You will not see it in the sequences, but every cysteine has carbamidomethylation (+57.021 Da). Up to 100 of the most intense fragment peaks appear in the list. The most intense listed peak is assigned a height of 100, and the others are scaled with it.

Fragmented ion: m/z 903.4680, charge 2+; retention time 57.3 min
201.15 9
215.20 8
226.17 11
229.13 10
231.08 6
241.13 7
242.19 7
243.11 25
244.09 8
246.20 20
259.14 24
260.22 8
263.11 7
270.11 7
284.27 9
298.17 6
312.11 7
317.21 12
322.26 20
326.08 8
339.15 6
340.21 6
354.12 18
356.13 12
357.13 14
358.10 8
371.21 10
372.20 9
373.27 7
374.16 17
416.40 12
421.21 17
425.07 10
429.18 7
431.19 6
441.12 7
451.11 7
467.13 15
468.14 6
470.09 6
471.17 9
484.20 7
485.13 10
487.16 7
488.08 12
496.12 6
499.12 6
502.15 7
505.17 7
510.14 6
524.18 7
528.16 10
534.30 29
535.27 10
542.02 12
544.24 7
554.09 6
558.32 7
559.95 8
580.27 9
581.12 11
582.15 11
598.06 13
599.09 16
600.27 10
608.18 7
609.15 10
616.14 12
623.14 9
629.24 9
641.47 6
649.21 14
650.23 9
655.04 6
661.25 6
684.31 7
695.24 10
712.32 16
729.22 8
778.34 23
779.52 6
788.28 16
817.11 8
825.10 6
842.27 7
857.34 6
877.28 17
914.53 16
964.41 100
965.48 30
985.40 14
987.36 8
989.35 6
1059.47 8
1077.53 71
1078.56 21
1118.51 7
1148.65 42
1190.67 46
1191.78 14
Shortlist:
1) MNQNQLISVEDIVFR - confident, 99%
Modified residues: none
Calculated monoisotopic mass: 1804.9142 Da
Error: +4.0 ppm
Intensity explained: 47%
From protein: Energy-coupling factor transporter ATP-binding protein EcfA1 (ecfA, P40735)
Position in protein: 1-15
Species: Bacillus subtilis
Precursor neutral mass: 1804.921 Da
Order not shown by the fragments: M1-N2, F14-R15
Ions assigned: y2 at 322.26; y3 at 421.21; y4 at 534.30; y5 at 649.21; y6 at 778.34; y7 at 877.28; y8 at 964.41; y9 at 1077.53; y10 at 1190.67; b2 at 246.20; b3 at 374.16; b4 at 488.08; b5 at 616.14; b6 at 729.22; b7 at 842.27; b2-NH3 at 229.13; b3-H2O at 356.13; b3-NH3 at 357.13; b4-H2O at 470.09; b4-NH3 at 471.17; b5-H2O at 598.06; b5-NH3 at 599.09; b6-NH3 at 712.32; y4 M+1 at 535.27; y6 M+1 at 779.52; y8 M+1 at 965.48; y9 M+1 at 1078.56; y10 M+1 at 1191.78

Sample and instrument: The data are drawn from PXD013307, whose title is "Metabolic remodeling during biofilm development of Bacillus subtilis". Source organism: Bacillus subtilis subsp. subtilis NCIB 3610 = ATCC 6051 = DSM 10. The sample: strain: NCIB 3610; material: pellicle biofilm cells; time: 28 h. Digested with trypsin. Frag. method: HCD. Fragment tolerance: 0.5 m/z.